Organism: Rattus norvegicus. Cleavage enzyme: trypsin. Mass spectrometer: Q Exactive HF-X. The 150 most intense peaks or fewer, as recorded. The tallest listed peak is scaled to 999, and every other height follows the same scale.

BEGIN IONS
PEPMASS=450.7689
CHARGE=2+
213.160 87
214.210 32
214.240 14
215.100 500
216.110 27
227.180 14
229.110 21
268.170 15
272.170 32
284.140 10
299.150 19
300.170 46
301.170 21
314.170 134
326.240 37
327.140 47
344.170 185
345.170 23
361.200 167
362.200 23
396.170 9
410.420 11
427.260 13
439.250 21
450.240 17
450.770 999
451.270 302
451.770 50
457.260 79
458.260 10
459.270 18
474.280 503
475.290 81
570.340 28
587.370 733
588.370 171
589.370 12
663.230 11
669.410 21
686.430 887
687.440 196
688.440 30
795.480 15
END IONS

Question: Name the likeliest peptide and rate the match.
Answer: DVVLLWR (prob. 95%)

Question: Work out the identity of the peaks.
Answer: 450.77 (parent^2) | 686.43 (y5) | 587.37 (y4) | 474.28 (y3) | 215.10 (b2) | 451.27 (parent^2+i) | 344.17 (y2-NH3) | 588.37 (y4+i) | 361.20 (y2) | 314.17 (b3) | 213.16 (int VL) | 457.26 (y3-NH3) | 451.77 (parent^2+2i) | 300.17 (int LW) | 326.24 (int VLL) | 570.34 (y4-NH3) | 345.17 (y2-NH3+i) | 362.20 (y2+i) | 301.17 (int LW+i) | 669.41 (y5-NH3) | 427.26 (b4) | 589.37 (y4+2i) | 458.26 (y3-NH3+i)

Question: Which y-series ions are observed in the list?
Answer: y2, y3, y4 and y5.

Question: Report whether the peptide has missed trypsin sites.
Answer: There are none.